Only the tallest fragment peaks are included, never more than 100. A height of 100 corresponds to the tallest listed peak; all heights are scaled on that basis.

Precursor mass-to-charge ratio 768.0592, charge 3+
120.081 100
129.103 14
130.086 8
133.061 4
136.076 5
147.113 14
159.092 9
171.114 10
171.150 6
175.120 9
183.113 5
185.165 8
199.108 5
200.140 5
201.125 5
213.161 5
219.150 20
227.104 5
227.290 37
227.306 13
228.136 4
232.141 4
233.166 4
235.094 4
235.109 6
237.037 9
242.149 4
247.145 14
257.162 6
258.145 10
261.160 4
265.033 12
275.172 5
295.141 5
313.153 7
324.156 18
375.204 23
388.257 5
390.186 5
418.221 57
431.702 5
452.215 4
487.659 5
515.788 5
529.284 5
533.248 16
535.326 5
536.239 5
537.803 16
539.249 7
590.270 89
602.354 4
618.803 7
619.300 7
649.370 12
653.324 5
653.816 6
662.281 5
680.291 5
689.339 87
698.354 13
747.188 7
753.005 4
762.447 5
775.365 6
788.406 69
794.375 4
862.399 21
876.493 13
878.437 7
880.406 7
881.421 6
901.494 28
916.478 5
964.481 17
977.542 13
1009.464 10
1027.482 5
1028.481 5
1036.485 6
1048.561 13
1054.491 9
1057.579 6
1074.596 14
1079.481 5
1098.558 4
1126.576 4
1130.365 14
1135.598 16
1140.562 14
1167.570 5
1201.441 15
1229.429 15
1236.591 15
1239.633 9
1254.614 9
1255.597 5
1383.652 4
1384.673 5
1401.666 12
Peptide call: FVQPPEPDGSLSFLVVGDWGR
Posterior probability: 90%
Close rivals: n/a
Mods: none; Molecular formula: C107H156N26O31; Calculated mass: 2301.1430 Da; Mass error: +5.6 ppm; Explained intensity: 60%; Cleavages seen: 14 of 20; Order not fixed by the main ion series: F1-V2, P4-E6, P7-S10
Peak annotations: 120.081 immonium F; 590.270 y5+; 689.339 y6+; 788.406 y7+; 418.221 y3+; 901.494 y8+; 375.204 b3+; 219.150 a2+; 324.156 int(PPE); 964.481 y18++; 1135.598 y10+; 533.248 y4+; 1236.591 b12-H2O+; 247.145 b2+; 1048.561 y9+; 698.354 b6+; 1401.666 b13+; 258.145 int(GSL); 159.092 immonium W; 175.120 y1+; 1054.491 b10+; 1254.614 b12+; 185.165 int(LV-CO); 1036.485 b10-H2O+; 235.109 int(SF); 199.108 int(PE-CO); 536.239 int(PPEPD); 200.140 int(VQ-CO); 201.125 int(SL); 1167.570 b11+; 227.104 int(PE); 183.113 int(SL-H2O); 213.161 int(LV); 232.141 y2+; 261.160 int(FL); 1383.652 b13-H2O+; 228.136 int(VQ); 233.166 int(FL-CO); 452.215 int(QPPE)

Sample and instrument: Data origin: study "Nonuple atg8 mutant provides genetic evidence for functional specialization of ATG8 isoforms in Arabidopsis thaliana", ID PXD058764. The sample was prepared from Arabidopsis thaliana. Sample conditions: strain: Col-0; material: seedlings, 7-day-old; extract: streptavidin pull-down of biotinylated proteins, on-bead trypsin digest. Protease used: trypsin. Recorded with HCD fragmentation (instrument: Orbitrap Exploris 480).